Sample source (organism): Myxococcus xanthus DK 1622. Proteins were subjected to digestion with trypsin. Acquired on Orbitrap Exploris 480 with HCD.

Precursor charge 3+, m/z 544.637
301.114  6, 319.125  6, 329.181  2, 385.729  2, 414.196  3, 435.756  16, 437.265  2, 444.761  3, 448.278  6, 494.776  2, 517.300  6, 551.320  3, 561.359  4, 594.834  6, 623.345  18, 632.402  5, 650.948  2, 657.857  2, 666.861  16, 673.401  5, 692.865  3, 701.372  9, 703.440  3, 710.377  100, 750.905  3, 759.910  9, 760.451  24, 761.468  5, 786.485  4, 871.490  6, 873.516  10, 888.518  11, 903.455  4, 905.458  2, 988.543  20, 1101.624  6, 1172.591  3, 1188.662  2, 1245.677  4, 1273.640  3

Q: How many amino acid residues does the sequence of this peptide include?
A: The peptide is 16 residues long.

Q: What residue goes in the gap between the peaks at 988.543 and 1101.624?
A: The spacing comes out at 113.081. That corresponds to leucine or isoleucine (L/I), residue mass 113.084.

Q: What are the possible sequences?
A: LVSSGSIDSIRPTATK (confidence 99%)

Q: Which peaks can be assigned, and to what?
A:
- 517.300: y5+
- 673.401: y6+
- 786.485: y7+
- 873.516: y8+
- 437.265: y8++
- 988.543: y9+
- 494.776: y9++
- 1101.624: y10+
- 551.320: y10++
- 1188.662: y11+
- 594.834: y11++
- 1245.677: y12+
- 623.345: y12++
- 666.861: y13++
- 710.377: y14++
- 759.910: y15++
- 657.857: y13-H2O++
- 701.372: y14-H2O++
- 750.905: y15-H2O++
- 319.125: internal SSGS